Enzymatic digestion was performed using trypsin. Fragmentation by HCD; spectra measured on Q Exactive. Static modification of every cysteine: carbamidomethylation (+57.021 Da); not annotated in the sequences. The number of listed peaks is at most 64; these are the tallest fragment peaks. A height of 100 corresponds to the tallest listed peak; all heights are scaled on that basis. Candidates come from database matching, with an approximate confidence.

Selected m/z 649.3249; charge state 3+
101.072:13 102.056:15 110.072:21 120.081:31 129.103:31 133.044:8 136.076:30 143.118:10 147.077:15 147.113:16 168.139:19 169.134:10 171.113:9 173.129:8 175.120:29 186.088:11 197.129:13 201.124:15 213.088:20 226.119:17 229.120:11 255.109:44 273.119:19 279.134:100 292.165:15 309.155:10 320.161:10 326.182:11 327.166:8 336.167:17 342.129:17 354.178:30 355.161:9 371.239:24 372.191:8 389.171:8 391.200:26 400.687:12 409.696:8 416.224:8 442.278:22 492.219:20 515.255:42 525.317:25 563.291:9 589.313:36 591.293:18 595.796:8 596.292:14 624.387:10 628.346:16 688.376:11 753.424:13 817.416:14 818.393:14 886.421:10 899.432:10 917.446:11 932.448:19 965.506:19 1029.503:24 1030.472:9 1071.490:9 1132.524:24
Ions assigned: y1 = 175.12 | y3 = 371.24 | y4 = 442.28 | y5 = 589.31 | y6 = 688.38 | y7 = 817.42 | y8 = 932.45 | y9 = 1029.50 | y9(2+) = 515.26 | b2 = 197.13 | b5 = 591.29 | b9 = 917.45 | b17(2+) = 886.42 | y5-CH4SO = 525.32 | y6-CH4SO = 624.39 | y7-CH4SO = 753.42 | y9-CH4SO = 965.51 | b6-NH3(2+) = 336.17 | b9-H2O = 899.43 | a2 = 169.13 | a5 = 563.29 | int PAG = 226.12 | int PAGT = 327.17 | int PDE = 342.13 | int PQE = 355.16 | int PQEH = 492.22 | imm(Q) = 101.07 | imm(E) = 102.06 | imm(H) = 110.07
Sequences that fit:
- VPQEHPAGTPDEVM[+15.9949]APVR 99%
Modified residues: oxidation on M14; Formula: C83H132N24O28S; Theoretical neutral mass: 1944.9364 Da; Matched intensity: 44%; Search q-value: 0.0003